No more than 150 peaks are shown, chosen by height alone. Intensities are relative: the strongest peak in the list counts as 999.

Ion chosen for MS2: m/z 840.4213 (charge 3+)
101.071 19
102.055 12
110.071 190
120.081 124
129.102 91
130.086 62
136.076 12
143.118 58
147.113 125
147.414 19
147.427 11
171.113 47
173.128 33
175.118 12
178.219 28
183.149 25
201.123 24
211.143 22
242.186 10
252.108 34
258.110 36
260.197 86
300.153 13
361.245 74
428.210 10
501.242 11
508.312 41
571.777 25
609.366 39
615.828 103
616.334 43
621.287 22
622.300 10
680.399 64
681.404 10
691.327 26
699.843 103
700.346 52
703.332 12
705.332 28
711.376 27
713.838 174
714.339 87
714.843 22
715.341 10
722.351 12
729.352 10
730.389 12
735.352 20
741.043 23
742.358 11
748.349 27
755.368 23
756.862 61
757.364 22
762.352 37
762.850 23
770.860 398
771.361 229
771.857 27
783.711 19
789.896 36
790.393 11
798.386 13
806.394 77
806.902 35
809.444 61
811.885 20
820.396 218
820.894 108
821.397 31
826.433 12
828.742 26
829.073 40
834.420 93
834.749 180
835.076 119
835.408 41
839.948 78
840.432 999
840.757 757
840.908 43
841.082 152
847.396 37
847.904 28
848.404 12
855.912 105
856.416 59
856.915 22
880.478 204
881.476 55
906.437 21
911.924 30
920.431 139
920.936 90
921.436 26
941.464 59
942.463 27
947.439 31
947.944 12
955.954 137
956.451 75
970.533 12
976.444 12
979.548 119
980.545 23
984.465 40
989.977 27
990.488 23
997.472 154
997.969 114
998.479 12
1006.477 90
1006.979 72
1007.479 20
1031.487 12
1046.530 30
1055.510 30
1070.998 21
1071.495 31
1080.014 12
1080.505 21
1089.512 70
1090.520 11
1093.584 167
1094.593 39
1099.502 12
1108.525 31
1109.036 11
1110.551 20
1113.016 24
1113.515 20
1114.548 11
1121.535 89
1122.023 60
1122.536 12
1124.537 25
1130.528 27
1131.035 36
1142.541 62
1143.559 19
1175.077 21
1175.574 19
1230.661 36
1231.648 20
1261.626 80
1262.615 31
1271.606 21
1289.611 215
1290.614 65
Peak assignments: 101.071: immonium Q | 102.055: immonium E | 110.071: immonium H | 120.081: immonium F | 129.102: y1-H2O | 130.086: y1-NH3 | 143.118: a2 | 147.113: y1 | 171.113: b2 | 242.186: y2-H2O | 252.108: internal HN | 258.110: internal EQ | 260.197: y2 | 300.153: b3 | 361.245: y3 | 428.210: b4 | 508.312: y4 | 571.777: b10 2+ | 609.366: y5 | 615.828: y11 2+ | 616.334: y11 2+ 13C | 680.399: y6 | 681.404: y6 13C | 705.332: b12-NH3 2+ | 713.838: b12 2+ | 714.339: b12 2+ 13C | 714.843: b12 2+ 13C2 | 715.341: b12 2+ 13C3 | 762.352: b13-NH3 2+ | 762.850: b13-NH3 2+ 13C | 770.860: b13 2+ | 771.361: b13 2+ 13C | 771.857: b13 2+ 13C2 | 783.711: y20 3+ | 789.896: y14 2+ | 790.393: y14 2+ 13C | 809.444: y7 | 811.885: b14-NH3 2+ | 820.396: b14 2+ | 820.894: b14 2+ 13C | 821.397: b14 2+ 13C2 | 826.433: b7 | 834.420: precursor-H2O 3+ | 834.749: precursor-NH3 3+ | 835.076: precursor-NH3 3+ 13C | 835.408: precursor-NH3 3+ 13C2 | 840.432: precursor 3+ | 840.757: precursor 3+ 13C | 841.082: precursor 3+ 13C2 | 855.912: b15 2+ | 856.416: b15 2+ 13C | 856.915: b15 2+ 13C2 | 880.478: y8 | 881.476: y8 13C | 911.924: b16-NH3 2+ | 920.431: b16 2+ | 920.936: b16 2+ 13C | 921.436: b16 2+ 13C2 | 941.464: b8 | 942.463: b8 13C | 947.439: b17-NH3 2+ | 947.944: b17-NH3 2+ 13C | 955.954: b17 2+ | 956.451: b17 2+ 13C | 979.548: y9 | 980.545: y9 13C | 989.977: y17 2+ | 990.488: y17 2+ 13C | 997.472: b18-H2O 2+ | 997.969: b18-H2O 2+ 13C | 998.479: b18-H2O 2+ 13C2 | 1006.477: b18 2+ | 1006.979: b18 2+ 13C | 1007.479: b18 2+ 13C2 | 1046.530: y18 2+ | 1055.510: b9 | 1070.998: b19-H2O 2+ | 1071.495: b19-NH3 2+ | 1080.014: b19 2+ | 1080.505: b19 2+ 13C | 1093.584: y10 | 1094.593: y10 13C | 1110.551: y19 2+ | 1114.548: a10 | 1121.535: b20-H2O 2+ | 1122.023: b20-H2O 2+ 13C | 1122.536: b20-H2O 2+ 13C2 | 1124.537: b10-H2O | 1130.528: b20 2+ | 1131.035: b20 2+ 13C | 1142.541: b10 | 1143.559: b10 13C | 1175.077: y20 2+ | 1175.574: y20 2+ 13C | 1230.661: y11 | 1231.648: y11 13C | 1261.626: a11 | 1262.615: a11 13C | 1271.606: b11-H2O | 1289.611: b11 | 1290.614: b11 13C
Best candidate: GLEQIERDNSFHNVAEATFTLK (0.99)
Molecular formula: C110H171N31O37
Calculated monoisotopic mass: 2518.2452 Da
Mass error: -1.2 ppm
Bond coverage: 19 of 21
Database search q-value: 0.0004

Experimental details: The sample: run type: standard; material: synthetic tryptic peptide pool. Acquisition: HCD on Orbitrap Fusion ETD. Origin: chemical peptide synthesis.